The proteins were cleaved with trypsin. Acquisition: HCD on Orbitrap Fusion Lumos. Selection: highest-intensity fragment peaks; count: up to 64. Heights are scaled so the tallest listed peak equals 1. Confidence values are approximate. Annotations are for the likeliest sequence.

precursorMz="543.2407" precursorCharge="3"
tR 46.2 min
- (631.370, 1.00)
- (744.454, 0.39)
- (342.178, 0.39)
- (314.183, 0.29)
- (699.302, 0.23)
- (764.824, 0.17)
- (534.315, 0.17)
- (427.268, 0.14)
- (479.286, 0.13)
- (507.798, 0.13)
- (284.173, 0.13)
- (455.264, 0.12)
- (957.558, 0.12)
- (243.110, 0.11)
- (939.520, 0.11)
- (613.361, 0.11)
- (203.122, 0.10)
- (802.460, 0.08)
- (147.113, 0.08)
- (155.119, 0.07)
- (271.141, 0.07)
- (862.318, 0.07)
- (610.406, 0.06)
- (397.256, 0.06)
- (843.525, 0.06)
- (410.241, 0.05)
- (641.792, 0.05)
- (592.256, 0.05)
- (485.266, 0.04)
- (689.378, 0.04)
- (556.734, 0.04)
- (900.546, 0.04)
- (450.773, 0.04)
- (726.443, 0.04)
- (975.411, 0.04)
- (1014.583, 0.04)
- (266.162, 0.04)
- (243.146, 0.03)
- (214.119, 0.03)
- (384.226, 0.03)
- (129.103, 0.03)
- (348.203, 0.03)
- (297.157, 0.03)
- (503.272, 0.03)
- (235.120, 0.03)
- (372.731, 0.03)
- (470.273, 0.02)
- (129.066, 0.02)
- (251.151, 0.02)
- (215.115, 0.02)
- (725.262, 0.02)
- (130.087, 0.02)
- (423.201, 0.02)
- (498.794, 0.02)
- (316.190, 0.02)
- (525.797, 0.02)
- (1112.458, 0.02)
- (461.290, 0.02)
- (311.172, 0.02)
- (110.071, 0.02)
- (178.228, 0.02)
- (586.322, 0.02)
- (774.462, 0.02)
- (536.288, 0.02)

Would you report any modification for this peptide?
Yes. Reportable: carbamidomethylation on C11 and carbamidomethylation on C12.

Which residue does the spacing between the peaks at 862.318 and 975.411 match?
The residue matching the gap of 113.093 is leucine or isoleucine (L/I), residue mass 113.084.

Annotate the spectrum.
110.07 = imm. H, 129.10 = y1-H2O, 130.09 = y1-NH3, 147.11 = y1, 203.12 = a2, 556.73 = y8 2+, 592.26 = y9 2+, 641.79 = y10 2+, 699.30 = y11 2+, 725.26 = y5, 764.82 = y12 2+, 862.32 = y6, 975.41 = y7, 1112.46 = y8

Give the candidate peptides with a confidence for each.
#1 VMDVAHIHEEC(+57.02)C(+57.02)K: 0.99

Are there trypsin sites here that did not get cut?
No missed sites.